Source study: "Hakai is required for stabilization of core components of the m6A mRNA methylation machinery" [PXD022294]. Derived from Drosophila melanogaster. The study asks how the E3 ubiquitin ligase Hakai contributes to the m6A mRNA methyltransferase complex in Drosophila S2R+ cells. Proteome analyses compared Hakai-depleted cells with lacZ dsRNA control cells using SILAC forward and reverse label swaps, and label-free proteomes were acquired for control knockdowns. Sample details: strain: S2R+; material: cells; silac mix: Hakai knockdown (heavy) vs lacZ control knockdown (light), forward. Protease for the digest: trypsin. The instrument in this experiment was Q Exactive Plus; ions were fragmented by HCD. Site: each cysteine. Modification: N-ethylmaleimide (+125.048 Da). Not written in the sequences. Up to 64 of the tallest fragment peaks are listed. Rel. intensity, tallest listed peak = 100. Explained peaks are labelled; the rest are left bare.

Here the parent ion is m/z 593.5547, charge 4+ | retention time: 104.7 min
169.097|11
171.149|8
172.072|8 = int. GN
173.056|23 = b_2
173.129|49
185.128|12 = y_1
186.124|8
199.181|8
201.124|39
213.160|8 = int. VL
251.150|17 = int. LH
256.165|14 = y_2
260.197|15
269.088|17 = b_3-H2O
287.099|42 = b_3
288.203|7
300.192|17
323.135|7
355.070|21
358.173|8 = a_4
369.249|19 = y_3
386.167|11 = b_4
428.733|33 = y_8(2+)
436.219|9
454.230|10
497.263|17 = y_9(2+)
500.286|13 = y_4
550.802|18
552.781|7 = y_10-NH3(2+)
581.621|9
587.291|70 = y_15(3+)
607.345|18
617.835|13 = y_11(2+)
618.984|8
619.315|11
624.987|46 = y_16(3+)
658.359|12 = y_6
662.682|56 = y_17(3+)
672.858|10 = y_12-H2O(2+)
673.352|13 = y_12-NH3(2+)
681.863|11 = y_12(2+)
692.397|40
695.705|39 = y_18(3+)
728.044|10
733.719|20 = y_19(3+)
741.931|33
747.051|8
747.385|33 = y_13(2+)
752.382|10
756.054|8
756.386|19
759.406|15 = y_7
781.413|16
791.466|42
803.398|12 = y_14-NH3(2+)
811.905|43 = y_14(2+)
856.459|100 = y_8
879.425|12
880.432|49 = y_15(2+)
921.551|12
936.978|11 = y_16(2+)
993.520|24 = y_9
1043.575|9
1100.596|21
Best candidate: DGNVLLHEMQIQHPTASMIAR(+10.01) - 0.99
Molecular formula: C94[13C]6H165N27[15N]4O31S2
Calculated monoisotopic mass: 2370.1812 Da
Error: +3.6 ppm
Bonds covered: 17 of 20
Taxon: Drosophila melanogaster
Precursor neutral mass: 2370.190 Da
Residues the ladder does not order: D1-G2, I11-Q12, A16-S17